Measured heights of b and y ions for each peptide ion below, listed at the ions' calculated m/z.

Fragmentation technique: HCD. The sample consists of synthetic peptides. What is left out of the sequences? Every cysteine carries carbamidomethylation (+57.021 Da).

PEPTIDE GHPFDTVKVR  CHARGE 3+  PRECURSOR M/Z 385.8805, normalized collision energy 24
175.119 3 y1
195.088 37 b2
251.179 1 y4^2
274.187 1 y2
292.140 1 b3
301.703 5 y5^2
359.216 1 y6^2
402.282 6 y3
432.751 4 y7^2
481.277 100 y8^2
501.351 2 y4
554.236 3 b5
602.398 2 y5
655.283 1 b6
717.425 6 y6
864.494 3 y7

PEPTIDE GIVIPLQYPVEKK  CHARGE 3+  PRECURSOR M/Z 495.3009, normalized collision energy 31
147.113 5 y1
171.113 17 b2
270.181 15 b3
275.208 6 y2
300.689 2 y5^2
383.265 2 b4
404.250 2 y3
446.250 2 y7^2
480.318 1 b5
502.792 3 y8^2
551.319 100 y9^2
600.372 15 y5
607.861 16 y10^2
657.395 4 y11^2
763.435 11 y6
891.493 9 y7
1004.578 5 y8
1101.630 13 y9

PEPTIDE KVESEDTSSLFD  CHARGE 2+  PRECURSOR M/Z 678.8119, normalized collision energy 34
134.045 6 y1
228.171 2 b2
281.113 100 y2
344.661 1 b6^2
357.213 8 b3
394.197 2 y3
395.185 10 b7^2
444.245 2 b4
481.229 1 y4
482.217 1 b9^2
568.261 1 y5
573.288 5 b5
612.293 1 b11^2
688.315 13 b6
789.362 6 b7
876.395 5 b8
963.427 24 b9
1076.511 28 b10

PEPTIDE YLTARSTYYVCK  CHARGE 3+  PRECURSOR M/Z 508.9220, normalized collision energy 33
136.075 100 Imm-Y
147.113 9 y1
277.155 7 b2
285.141 1 y4^2
303.174 1 b5^2
307.143 38 y2
366.673 1 y5^2
378.202 1 b3
397.214 1 b7^2
406.212 7 y3
449.239 1 b4
478.745 1 b8^2
538.763 1 y8^2
569.275 5 y4
574.282 6 y9^2
605.341 1 b5
624.806 66 y10^2
681.348 20 y11^2
692.373 1 b6
732.339 1 y5
793.420 2 b7
833.386 1 y6
920.418 1 y7
956.484 3 b8
1076.519 1 y8
1119.547 1 b9
1147.556 1 y9

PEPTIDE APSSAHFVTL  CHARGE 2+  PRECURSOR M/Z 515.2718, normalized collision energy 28
132.102 34 y1
169.097 27 b2
233.150 100 y2
256.129 5 b3
276.132 2 b6^2
332.218 3 y3
343.161 2 b4
349.666 21 b7^2
399.201 20 b8^2
414.198 30 b5
431.227 1 y8^2
449.725 21 b9^2
479.286 3 y4
479.753 83 y9^2
551.257 17 b6
616.345 6 y5
687.382 4 y6
698.326 34 b7
774.414 9 y7
797.394 64 b8
861.446 46 y8
898.442 23 b9
958.499 9 y9